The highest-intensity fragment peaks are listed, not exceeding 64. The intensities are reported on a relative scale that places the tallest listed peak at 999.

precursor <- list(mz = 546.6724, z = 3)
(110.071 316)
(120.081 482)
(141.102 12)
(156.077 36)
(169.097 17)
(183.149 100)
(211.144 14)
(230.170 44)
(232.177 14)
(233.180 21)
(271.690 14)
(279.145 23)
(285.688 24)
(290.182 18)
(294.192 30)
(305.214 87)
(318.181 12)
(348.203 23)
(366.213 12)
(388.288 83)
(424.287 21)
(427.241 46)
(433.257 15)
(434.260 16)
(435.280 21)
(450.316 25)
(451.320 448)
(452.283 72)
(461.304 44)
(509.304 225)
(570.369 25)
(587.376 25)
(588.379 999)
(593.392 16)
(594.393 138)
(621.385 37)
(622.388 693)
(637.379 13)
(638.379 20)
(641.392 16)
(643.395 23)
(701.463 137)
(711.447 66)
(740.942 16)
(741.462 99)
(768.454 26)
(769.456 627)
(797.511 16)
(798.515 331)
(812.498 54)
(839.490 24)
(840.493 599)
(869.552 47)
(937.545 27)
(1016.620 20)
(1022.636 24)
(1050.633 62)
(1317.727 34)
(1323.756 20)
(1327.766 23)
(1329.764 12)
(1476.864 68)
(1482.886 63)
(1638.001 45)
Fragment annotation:
ion	m/z
Imm-H	110.071
Imm-F	120.081
internal AP-CO	141.102
internal AP	169.097
internal PI-CO	183.149
internal PI	211.144
whole tag	305.214
internal GLF	318.181
internal PIH	348.203
a1	424.287
y5++	435.280
y1	451.320
b1	452.283
b2	509.304
y2-H2O	570.369
y2	588.379
a3	594.393
b3	622.388
y3	701.463
a4	741.462
b4	769.456
y4	798.515
a5	812.498
b5	840.493
y5	869.552
b6	937.545
y6	1016.620
a7	1022.636
b7	1050.633
p	1638.001
Assignment: [TMTpro]-FGLFAPIHK[TMTpro]
Estimated confidence: 99%
Other contenders: none
Modifications: a TMTpro tag on the N-terminus and a TMTpro tag on K9 | Calculated monoisotopic mass: 1636.9950 Da | Intensity explained: 85% | Bonds covered: 8 of 8 | Measured neutral mass: 1636.995 Da | Order not shown by the fragments: none

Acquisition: Sample species: Rattus norvegicus. Sample conditions: material: hippocampus; time: young adult (8 weeks old at start); tmt mix: ethanol gavage and water gavage rats; fraction: 5. Digestion: trypsin. Acquired on Q Exactive HF.